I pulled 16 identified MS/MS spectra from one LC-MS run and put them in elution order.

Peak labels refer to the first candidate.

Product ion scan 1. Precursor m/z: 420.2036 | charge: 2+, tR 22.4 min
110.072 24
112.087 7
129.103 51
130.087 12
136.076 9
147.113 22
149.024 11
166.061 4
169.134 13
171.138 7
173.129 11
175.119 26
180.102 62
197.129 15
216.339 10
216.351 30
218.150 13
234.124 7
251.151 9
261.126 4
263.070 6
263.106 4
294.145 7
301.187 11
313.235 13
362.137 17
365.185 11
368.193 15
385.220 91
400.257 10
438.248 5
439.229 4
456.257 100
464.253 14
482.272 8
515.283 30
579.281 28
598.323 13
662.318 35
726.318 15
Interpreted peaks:
mz,ion
129.103,y1-H2O
130.087,y1-NH3
147.113,y1
197.129,b2-CH4SO
218.150,y2
261.126,b2
301.187,y3-CH4SO
365.185,y3
400.257,y4-CH4SO
464.253,y4
515.283,y5-CH4SO
579.281,y5
662.318,y6-CH4SO
726.318,y6
ID: LM(ox)DVM(ox)AK, confident, 99%
Molecular formula: C34H62N8O12S2

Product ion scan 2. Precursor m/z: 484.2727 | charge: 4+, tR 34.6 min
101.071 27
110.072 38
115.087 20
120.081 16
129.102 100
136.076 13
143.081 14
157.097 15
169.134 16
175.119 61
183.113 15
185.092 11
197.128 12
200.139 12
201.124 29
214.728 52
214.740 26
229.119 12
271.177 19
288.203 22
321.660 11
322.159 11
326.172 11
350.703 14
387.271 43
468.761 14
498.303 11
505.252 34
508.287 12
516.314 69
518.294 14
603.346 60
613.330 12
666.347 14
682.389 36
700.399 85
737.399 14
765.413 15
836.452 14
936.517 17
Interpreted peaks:
mz,ion
101.071,imm. Q
115.087,a2
143.081,b2
157.097,int. PS-CO
169.134,int. PV-CO
175.119,y1
185.092,int. PS
197.128,int. PV
200.139,int. AK
201.124,int. VE-CO
229.119,int. VE
271.177,b3
288.203,y2
326.172,int. PVE
350.703,y6(2+)
387.271,y3
468.761,b9(2+)
498.303,y4-H2O
516.314,y4
518.294,b10(2+)
603.346,y5
666.347,int. PKDPVE
682.389,y6-H2O
700.399,y6
936.517,b9
ID: AAKPKDPVEVAQPSEVLR, confident, 99%
Molecular formula: C85H144N24O27

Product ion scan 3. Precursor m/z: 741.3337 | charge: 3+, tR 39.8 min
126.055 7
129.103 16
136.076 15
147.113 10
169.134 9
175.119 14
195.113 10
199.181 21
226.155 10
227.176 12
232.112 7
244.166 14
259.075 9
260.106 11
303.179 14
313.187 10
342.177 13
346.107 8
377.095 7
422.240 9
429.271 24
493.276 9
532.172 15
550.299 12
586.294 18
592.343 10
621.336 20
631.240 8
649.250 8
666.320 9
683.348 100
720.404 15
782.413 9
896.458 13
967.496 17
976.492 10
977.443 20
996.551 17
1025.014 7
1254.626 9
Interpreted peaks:
mz,ion
175.119,y1
195.113,int. PP
232.112,int. VC(cam)-CO
259.075,b2-H2O
260.106,int. VC(cam)
303.179,y2
342.177,y6(2+)
346.107,b3-H2O
532.172,b5-H2O
586.294,y5
631.240,b6-H2O
649.250,b6
666.320,y6-NH3
683.348,y6
782.413,y7
896.458,y8
967.496,y9
ID: EM(ox)SADVVC(cam)M(ox)SLANVPPGEQR, fairly confident, 90%
Molecular formula: C89H148N26O34S3
Probable second peptide in the scan: PAGPVQAVPPPPPVPTEPKQPTEEEASSK (4+, m/z 741.13): y1 147.113, b5 422.240, b6 550.299, b7 621.336, b8 720.404, y9 977.443

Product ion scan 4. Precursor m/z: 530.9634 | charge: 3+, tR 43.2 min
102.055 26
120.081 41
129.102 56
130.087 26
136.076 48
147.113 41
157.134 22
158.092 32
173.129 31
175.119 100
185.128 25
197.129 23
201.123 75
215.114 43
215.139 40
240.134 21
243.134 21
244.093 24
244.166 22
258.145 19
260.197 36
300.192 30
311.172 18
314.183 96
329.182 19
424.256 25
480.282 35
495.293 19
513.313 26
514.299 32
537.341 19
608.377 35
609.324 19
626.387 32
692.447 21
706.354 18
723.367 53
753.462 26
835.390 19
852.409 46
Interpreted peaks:
mz,ion
102.055,a1
129.102,y1-H2O
130.087,y1-NH3
136.076,imm. Y
147.113,y1
240.134,b2-H2O
258.145,b2
260.197,y2
424.256,b4-H2O
480.282,y4
537.341,b5-H2O
608.377,b6-H2O
609.324,y5
626.387,b6
723.367,y6
835.390,y7-NH3
852.409,y7
ID: EKLALALENEGYIK, fairly confident, 95%
Molecular formula: C72H119N17O23

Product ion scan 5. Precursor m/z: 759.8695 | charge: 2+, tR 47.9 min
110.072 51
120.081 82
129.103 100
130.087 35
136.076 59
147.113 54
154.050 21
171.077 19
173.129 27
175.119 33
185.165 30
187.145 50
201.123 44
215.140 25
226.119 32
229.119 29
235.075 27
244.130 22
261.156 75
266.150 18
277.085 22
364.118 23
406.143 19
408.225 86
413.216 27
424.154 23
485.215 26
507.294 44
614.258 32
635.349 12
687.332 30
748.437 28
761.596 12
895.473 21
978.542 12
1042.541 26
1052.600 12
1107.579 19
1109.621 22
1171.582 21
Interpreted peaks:
mz,ion
120.081,imm. F
129.103,y1-H2O
130.087,y1-NH3
147.113,y1
173.129,a2
201.123,b2
235.075,int. SM(ox)
244.130,y2-NH3
261.156,y2
277.085,int. M(ox)E
364.118,int. SM(ox)E
406.143,int. M(ox)EF-H2O
408.225,y3
424.154,int. M(ox)EF
507.294,y4
635.349,y5
748.437,y6
895.473,y7
978.542,y8-CH4SO
1042.541,y8
1107.579,y9-CH4SO
1171.582,y9
ID: ISM(ox)EFM(ox)LQVFNK, confident, 99%
Molecular formula: C68H107N15O20S2

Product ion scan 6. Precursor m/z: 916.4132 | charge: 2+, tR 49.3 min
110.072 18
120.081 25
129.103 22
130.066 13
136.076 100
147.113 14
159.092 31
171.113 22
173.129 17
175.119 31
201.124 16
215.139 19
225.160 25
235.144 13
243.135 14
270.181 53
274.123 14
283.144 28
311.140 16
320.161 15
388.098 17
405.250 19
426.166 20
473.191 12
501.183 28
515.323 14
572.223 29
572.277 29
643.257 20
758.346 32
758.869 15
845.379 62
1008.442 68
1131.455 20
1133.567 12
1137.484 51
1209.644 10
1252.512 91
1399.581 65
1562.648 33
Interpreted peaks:
mz,ion
120.081,imm. F
136.076,imm. Y
171.113,b2
175.119,y1
270.181,b3
283.144,int. YF-CO
311.140,int. YF
320.161,int. GVY
426.166,int. YFD
572.277,y4
758.346,y6
845.379,y7
1008.442,y8
1137.484,y9
1252.512,y10
1399.581,y11
1562.648,y12
ID: LGVYFDEYSGESFYR, confident, 99%
Molecular formula: C86H114N18O27

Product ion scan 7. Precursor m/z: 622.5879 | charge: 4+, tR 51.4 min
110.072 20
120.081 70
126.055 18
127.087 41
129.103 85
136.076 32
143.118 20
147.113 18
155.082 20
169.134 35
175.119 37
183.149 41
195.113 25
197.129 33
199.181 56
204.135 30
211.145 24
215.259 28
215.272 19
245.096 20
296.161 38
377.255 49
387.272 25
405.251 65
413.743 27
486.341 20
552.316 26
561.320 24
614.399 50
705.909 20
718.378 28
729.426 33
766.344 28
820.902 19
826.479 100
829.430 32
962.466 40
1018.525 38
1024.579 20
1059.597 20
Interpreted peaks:
mz,ion
169.134,a2
175.119,y1
197.129,b2
296.161,int. PPT
387.272,y3
405.251,int. PPPL
413.743,y7(2+)
486.341,y4
552.316,y10-H2O(2+)
561.320,y10(2+)
614.399,y5
705.909,y13-H2O(2+)
718.378,b7
729.426,y6
826.479,y7
962.466,b9
1024.579,y9
ID: VPPPPETPM(ox)PPPLPPTPDQVIVR, confident, 99%
Molecular formula: C115H183N27O32S

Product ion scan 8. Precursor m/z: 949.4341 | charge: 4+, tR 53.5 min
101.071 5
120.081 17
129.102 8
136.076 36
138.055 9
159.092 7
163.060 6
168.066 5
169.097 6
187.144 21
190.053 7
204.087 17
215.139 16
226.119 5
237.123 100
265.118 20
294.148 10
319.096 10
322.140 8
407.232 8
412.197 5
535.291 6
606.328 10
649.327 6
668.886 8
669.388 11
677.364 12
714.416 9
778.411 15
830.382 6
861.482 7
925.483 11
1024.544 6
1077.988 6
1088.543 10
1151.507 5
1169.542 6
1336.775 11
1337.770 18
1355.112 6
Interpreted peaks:
mz,ion
101.071,imm. Q
120.081,imm. F
129.102,y1-H2O
136.076,imm. Y
159.092,imm. W
169.097,int. PA
226.119,int. GPA
237.123,a2
265.118,b2
294.148,y2
322.140,b3
407.232,y3
412.197,int. GPAW
535.291,y4
606.328,y5
677.364,y6
714.416,y7-CH4SO
778.411,y7
861.482,y8-CH4SO
925.483,y8
1024.544,y9-CH4SO
1088.543,y9
ID: TYGPAWIAYGHSFAVESEHDQAM(ox)AAYFTAAQLM(ox)K, fairly confident, 90%
Molecular formula: C172H244N42O52S2

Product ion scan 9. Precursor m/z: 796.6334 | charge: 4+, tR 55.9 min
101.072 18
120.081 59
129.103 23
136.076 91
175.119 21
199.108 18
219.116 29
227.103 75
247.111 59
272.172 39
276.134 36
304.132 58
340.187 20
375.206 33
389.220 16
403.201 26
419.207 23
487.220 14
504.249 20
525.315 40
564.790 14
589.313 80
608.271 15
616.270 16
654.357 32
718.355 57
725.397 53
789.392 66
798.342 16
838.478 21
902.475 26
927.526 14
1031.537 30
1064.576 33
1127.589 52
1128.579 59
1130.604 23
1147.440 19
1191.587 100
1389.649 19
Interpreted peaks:
mz,ion
101.072,a1
120.081,imm. F
136.076,imm. Y
175.119,y1
199.108,int. PE-CO
227.103,int. PE
272.172,y2
276.134,int. FQ
340.187,int. PEI
389.220,int. LFQ
419.207,y3
487.220,b4
504.249,int. FQID
525.315,y5-CH4SO
564.790,y10(2+)
589.313,y5
616.270,b5
654.357,y6-CH4SO
718.355,y6
725.397,y7-CH4SO
789.392,y7
838.478,y8-CH4SO
902.475,y8
1064.576,y10-CH4SO
1128.579,y10
1389.649,b12
ID: QRDSEM(ox)GQQSLLFQIDYPEIAEGIM(ox)PR, fairly confident, 90%
Molecular formula: C136H215N37O47S2

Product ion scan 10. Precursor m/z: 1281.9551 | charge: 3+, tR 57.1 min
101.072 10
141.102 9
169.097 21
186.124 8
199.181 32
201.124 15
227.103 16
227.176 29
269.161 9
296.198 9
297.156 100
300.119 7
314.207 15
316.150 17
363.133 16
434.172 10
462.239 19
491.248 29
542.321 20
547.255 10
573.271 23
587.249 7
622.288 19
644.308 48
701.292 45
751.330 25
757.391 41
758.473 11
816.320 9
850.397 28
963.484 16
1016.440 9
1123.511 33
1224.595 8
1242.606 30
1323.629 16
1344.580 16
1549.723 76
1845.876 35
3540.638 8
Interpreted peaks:
mz,ion
101.072,imm. Q
141.102,int. PA-CO
169.097,int. PA
199.181,a2
201.124,int. IS
227.103,int. PE
227.176,b2
296.198,b3-H2O
297.156,int. PAQ
300.119,int. DPS
314.207,b3
316.150,int. SLD
363.133,int. SM(ox)Q
434.172,int. SM(ox)QA
491.248,y5
542.321,b5
573.271,int. PLSM(ox)Q
587.249,int. PESLC(cam)
622.288,y6
644.308,int. PLSM(ox)QA
701.292,int. PSDC(cam)LQ
751.330,y7
850.397,y8
963.484,y9
1123.511,y10
1224.595,b11-H2O
1242.606,b11
1323.629,y12
1549.723,y14
1845.876,y17
ID: IISLDPSDC(cam)LQPLSM(ox)QALPAQPESLC(cam)IVEMGGTEK, fairly confident, 90%
Molecular formula: C163H271N41O57S4

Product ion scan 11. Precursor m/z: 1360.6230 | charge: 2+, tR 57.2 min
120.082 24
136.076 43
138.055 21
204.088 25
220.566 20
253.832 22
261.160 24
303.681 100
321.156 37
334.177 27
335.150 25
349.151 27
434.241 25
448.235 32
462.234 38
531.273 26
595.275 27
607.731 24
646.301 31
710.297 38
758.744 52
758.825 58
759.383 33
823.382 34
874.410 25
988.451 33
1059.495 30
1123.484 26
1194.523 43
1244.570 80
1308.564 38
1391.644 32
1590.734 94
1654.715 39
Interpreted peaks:
mz,ion
120.082,imm. F
136.076,imm. Y
321.156,a4
334.177,int. GYL
335.150,y2
349.151,b4
434.241,a5
448.235,y3
462.234,b5
531.273,y4-CH4SO
595.275,y4
646.301,y5-CH4SO
710.297,y5
759.383,y6-CH4SO
823.382,y6
874.410,y7-CH4SO
988.451,y8-CH4SO
1059.495,y9-CH4SO
1123.484,y9
1194.523,y10
1244.570,y11-CH4SO
1308.564,y11
1391.644,y12-CH4SO
1590.734,y14-CH4SO
1654.715,y14
ID: GAGYLFGSDVVAQFNAANDIDM(ox)IC(cam)R, fairly confident, 90%
Molecular formula: C117H178N32O39S2

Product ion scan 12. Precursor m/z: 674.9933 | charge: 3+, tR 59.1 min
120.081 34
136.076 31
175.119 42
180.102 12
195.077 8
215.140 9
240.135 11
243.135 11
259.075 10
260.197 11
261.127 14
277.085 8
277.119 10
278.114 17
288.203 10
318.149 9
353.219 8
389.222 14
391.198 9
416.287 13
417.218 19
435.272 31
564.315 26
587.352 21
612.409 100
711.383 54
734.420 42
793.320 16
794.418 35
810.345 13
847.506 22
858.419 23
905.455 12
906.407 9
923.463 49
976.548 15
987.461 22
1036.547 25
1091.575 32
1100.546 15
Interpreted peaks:
mz,ion
120.081,imm. F
136.076,imm. Y
175.119,y1
215.140,int. IE-CO
243.135,int. IE
259.075,int. EM(ox)-H2O
261.127,int. LM(ox)
277.085,int. EM(ox)
277.119,int. FE
278.114,b2
288.203,y2
391.198,b3
435.272,y3
564.315,y4
711.383,y5
793.320,b7-NH3
794.418,y6-CH4SO
810.345,b7
858.419,y6
906.407,b8-NH3
923.463,y7-CH4SO
987.461,y7
1036.547,y8-CH4SO
1100.546,y8
ID: YNLM(ox)NSAIIEM(ox)FEFIR, confident, 99%
Molecular formula: C91H139N21O27S2
Probable second peptide in the scan: ASVDELFAEIVR (2+, m/z 674.86): y5 587.352, y6 734.420, y7 847.506, y8 976.548, y9 1091.575

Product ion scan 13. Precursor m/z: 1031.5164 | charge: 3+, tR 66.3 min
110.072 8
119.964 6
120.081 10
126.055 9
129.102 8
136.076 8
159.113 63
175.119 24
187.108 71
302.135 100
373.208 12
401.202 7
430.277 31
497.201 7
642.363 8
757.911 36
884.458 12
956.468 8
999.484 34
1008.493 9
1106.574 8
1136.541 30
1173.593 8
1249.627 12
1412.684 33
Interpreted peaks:
mz,ion
110.072,imm. H
120.081,imm. F
136.076,imm. Y
159.113,a2
175.119,y1
187.108,b2
302.135,b3
373.208,a4
401.202,b4
430.277,y4
642.363,y6
884.458,y8
999.484,y9
1136.541,y10
1249.627,y11
1412.684,y12
ID: SVDVTNTTFLLM(ox)AASIYLHDQNPDAALR, fairly confident, 90%
Molecular formula: C135H214N36O45S

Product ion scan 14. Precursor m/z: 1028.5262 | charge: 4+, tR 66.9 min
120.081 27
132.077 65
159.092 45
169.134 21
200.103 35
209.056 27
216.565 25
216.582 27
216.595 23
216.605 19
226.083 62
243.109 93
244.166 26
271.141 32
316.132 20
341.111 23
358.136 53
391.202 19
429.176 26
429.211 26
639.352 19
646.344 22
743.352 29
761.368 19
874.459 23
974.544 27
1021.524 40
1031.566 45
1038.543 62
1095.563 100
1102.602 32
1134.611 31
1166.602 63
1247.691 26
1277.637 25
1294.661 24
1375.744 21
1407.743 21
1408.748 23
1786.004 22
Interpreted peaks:
mz,ion
120.081,imm. F
159.092,imm. W
200.103,int. QA
226.083,b2-NH3
243.109,b2
244.166,y2
316.132,int. WE
341.111,b3-NH3
358.136,b3
391.202,y3
429.176,b4
429.211,int. LWE
639.352,int. PLLWE
743.352,y6
874.459,y23(3+)
974.544,y9-CH4SO
1021.524,y9-NH3
1031.566,y10-CH4SO
1038.543,y9
1095.563,y10
1102.602,y11-CH4SO
1166.602,y11
1277.637,y12-NH3
1294.661,y12
1407.743,y13
1408.748,y13+i
ID: NQDATVYVGGLDEKVSEPLLWELFLQAGPVVNTHM(ox)PK, fairly confident, 90%
Molecular formula: C186H288N46O57S

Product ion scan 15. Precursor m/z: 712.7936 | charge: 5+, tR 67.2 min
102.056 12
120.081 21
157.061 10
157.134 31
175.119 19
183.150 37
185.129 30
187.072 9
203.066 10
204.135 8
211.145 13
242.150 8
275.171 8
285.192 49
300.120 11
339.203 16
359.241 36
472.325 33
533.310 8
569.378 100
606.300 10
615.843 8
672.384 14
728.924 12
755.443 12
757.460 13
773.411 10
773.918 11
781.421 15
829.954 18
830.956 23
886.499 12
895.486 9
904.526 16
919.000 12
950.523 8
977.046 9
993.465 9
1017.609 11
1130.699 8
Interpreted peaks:
mz,ion
102.056,imm. E
120.081,imm. F
175.119,y1
183.150,int. PI-CO
187.072,int. EG
203.066,b2
211.145,int. PI
242.150,int. IQ
285.192,y5(2+)
300.120,b3
339.203,int. PIQ
359.241,y3
472.325,y4
569.378,y5
672.384,y18(3+)
755.443,y7
773.411,b13(2+)
773.918,b13(2+)+i
781.421,y14(2+)
829.954,b14(2+)
830.956,y15(2+)
886.499,b15(2+)
950.523,b16(2+)
ID: SDPIQLEIHRGWLLLQVSSRVFTEGEPLALR, fairly confident, 90%
Molecular formula: C161H259N45O46
Probable second peptide in the scan: ALVQTEDHLLLFLQQLAGK (3+, m/z 713.07): b2 185.129, y2 204.135, y3 275.171, y7 757.460, y8 904.526, y9 1017.609, y10 1130.699

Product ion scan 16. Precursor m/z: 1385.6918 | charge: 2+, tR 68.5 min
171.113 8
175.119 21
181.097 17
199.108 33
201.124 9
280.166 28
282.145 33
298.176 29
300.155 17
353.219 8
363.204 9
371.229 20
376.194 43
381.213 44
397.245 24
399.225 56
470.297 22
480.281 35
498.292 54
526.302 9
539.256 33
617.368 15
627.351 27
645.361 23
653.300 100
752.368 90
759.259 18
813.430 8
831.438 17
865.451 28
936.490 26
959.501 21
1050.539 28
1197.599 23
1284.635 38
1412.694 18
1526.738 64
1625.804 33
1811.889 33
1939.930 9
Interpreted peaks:
mz,ion
171.113,a2
175.119,y1
181.097,b2-H2O
199.108,b2
201.124,int. TV
280.166,int. PTV-H2O
282.145,b3-H2O
298.176,int. PTV
300.155,b3
371.229,a4
376.194,y3
381.213,b4-H2O
397.245,int. PTVV
399.225,b4
470.297,a5
480.281,b5-H2O
498.292,b5
539.256,y4
617.368,a6
627.351,b6-H2O
645.361,b6
653.300,y5
752.368,y6
813.430,b7-H2O
831.438,b7
865.451,y7
936.490,y8
959.501,b8
1050.539,y9
1197.599,y10
1284.635,y11
1412.694,y12
1526.738,y13
1625.804,y14
1811.889,y15
1939.930,y16
ID: TPTVVFWQWVNQSFNAIVNYSNR, confident, 99%
Molecular formula: C129H184N34O35

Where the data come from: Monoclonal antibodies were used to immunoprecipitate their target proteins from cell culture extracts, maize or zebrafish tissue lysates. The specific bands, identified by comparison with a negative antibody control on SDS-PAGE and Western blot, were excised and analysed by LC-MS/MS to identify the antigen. Sample conditions: material: SDS-PAGE gel band of immunoprecipitate; treatment: immunoprecipitation with monoclonal antibody; extract: antibody pull-down, in-gel digest. Digestion of the proteins employed trypsin. Ion dissociation was performed by HCD.